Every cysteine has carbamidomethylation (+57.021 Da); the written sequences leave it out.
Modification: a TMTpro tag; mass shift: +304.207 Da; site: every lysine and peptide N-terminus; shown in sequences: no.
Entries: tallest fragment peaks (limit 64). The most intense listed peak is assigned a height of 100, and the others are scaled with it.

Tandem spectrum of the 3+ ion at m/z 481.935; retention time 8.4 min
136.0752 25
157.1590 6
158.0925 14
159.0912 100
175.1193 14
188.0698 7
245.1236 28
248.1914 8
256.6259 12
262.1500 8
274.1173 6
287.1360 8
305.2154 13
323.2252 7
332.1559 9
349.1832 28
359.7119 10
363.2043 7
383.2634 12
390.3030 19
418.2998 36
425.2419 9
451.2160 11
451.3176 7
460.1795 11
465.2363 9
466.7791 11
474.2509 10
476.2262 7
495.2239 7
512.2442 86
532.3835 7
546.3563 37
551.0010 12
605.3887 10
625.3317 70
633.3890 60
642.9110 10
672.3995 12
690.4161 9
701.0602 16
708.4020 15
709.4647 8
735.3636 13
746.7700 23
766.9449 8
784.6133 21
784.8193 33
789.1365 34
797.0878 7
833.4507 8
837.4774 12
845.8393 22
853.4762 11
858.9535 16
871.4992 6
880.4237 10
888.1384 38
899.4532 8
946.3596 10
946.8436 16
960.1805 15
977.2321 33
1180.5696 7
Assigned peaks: 175.1193 [y1], 262.1500 [y2], 349.1832 [y3], 512.2442 [y4], 256.6259 [y4++], 625.3317 [y5], 418.2998 [b1], 546.3563 [b2], 633.3890 [b3], 158.0925 [y1-NH3], 245.1236 [y2-NH3], 332.1559 [y3-NH3], 495.2239 [y4-NH3], 880.4237 [y7-H2O], 390.3030 [a1], 605.3887 [a3], 274.1173 [int. SW], 451.2160 [int. LYSS], 136.0752 [imm Y], 159.0912 [imm W], 305.2154 [tag ion]
Best hit: LQSWLYSSR
Probability correct: 0.99
Chemical formula: C60[13C]7H103N15[15N]2O18; Share of listed intensity explained: 52%; Bond coverage: 8 of 8; Protein: NADH dehydrogenase [ubiquinone] 1 alpha subcomplex subunit 10, mitochondrial (NDUFA10, O95299); Residues: 131-139; Taxon: Homo sapiens; Observed mass: 1442.783 Da; Residues the ladder does not order: none

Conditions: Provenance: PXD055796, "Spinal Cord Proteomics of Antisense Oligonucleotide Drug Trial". The sample under study is from Homo sapiens. Sample details: run type: fraction series; material: spinal cord tissue; extract: high-pH reversed-phase peptide fraction; fraction: 23. Cleavage enzyme: trypsin. Instrument and fragmentation method: Orbitrap Astral, HCD.